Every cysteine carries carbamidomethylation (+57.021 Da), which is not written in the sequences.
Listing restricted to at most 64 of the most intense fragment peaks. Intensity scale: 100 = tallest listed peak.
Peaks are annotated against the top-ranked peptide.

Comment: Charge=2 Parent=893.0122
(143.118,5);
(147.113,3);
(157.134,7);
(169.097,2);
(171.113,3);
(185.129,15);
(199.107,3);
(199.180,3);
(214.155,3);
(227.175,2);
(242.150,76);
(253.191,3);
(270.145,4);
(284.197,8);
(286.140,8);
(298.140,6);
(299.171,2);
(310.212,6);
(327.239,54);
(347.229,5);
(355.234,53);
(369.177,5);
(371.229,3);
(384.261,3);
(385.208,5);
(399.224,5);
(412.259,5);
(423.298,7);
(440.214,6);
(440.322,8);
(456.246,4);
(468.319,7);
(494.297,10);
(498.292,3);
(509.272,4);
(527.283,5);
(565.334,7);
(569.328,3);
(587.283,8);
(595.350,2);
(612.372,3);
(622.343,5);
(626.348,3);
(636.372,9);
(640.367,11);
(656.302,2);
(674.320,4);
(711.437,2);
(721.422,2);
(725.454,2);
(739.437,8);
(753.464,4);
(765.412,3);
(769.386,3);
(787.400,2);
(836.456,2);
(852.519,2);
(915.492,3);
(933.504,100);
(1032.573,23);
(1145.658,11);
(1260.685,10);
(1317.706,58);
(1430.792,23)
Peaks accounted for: y9 933.50 | b3 242.15 | y13 1317.71 | a4 327.24 | b4 355.23 | y14 1430.79 | y10 1032.57 | b2 185.13 | b7 640.37 | y11 1145.66 | y12 1260.69 | y4 494.30 | y6 636.37 | int. IGD 286.14 | int. PAEAAF 587.28 | a5 440.32 | int. GLI 284.20 | y5 565.33 | a2 157.13 | b5 468.32 | int. PAEAA 440.21 | int. PAE 298.14 | int. LVP 310.21 | int. PAEA 369.18 | int. GDLV 385.21 | int. GL-CO 143.12 | int. LIGD 399.22 | y3 347.23 | int. GL 171.11 | a7 612.37 | int. LI-CO 199.18 | y1 147.11 | y7 765.41 | a3 214.16 | y9-H2O 915.49 | int. LI 227.18 | y8 836.46 | b9 852.52 | int. PA 169.10
Leading candidate: IAGLIGDLVPAEAAFSLK
Assignment confidence: 99%
Molecular formula: C83H137N19O24; Matched intensity: 87%; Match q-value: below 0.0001; Protein match: NADH-quinone oxidoreductase chain 3 (nqo3, P29915); Location: 316-333; Neutral mass: 1784.010 Da; Order not shown by the fragments: I1-A2, S16-L17

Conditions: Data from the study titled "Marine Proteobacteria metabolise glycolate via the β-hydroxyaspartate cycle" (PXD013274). Organism(s): Paracoccus denitrificans PD1222. Sample details: strain: PD1222; material: cells; time: mid-exponential phase; extract: SDS lysate, tryptic peptides (SP3). Proteolysis: trypsin. Analysis was carried out on Q Exactive.